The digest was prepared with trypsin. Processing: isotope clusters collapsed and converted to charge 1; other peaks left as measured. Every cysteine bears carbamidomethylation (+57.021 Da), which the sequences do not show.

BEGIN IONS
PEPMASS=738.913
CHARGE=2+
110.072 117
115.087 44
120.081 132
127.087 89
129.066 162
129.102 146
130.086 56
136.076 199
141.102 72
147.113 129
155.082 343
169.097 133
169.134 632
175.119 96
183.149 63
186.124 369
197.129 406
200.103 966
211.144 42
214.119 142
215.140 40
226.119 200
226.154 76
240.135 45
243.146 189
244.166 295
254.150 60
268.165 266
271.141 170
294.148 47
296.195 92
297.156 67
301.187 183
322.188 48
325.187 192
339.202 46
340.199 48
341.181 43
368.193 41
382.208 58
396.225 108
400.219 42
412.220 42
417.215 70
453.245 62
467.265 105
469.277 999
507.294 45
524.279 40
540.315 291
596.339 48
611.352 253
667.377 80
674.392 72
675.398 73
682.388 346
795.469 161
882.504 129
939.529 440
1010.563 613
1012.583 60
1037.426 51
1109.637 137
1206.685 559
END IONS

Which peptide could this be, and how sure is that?
GAAAPVAGSLAAAPAGPK
Conf.: almost certain

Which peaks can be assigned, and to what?
GP-CO internal: 127.09
b2: 129.07
y1-H2O: 129.10
y1-NH3: 130.09
AP-CO internal: 141.10
y1: 147.11
GP internal: 155.08
AP internal: 169.10
PV-CO internal: 169.13
PV internal: 197.13
b3: 200.10
AAA internal: 214.12
PAG internal: 226.12
y2-H2O: 226.15
AAP internal: 240.14
a4: 243.15
y2: 244.17
APV internal: 268.17
b4: 271.14
APAG internal: 297.16
y3: 301.19
PVAG internal: 325.19
AAPV internal: 339.20
a5: 340.20
b5: 368.19
PVAGS internal: 412.22
b6: 467.27
y5: 469.28
y6: 540.32
y7: 611.35
y8: 682.39
y9: 795.47
y10: 882.50
y11: 939.53
y12: 1010.56
y13: 1109.64
y14: 1206.69

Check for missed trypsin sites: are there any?
Missed cleavages: none.

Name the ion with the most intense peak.
The ion y5 gives the peak at m/z 469.277; it corresponds to the last 5 residues (PAGPK), charge 1+.

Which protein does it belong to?
Kelch domain-containing protein 4 (LOC118262233, A0A9R0CTY8, Spodoptera frugiperda), residues 389 to 406; it is shared, with other genes numbering 1.

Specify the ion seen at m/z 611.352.
Ion y7 is the peak at m/z 611.352: the last 7 residues (AAPAGPK), charge 1+.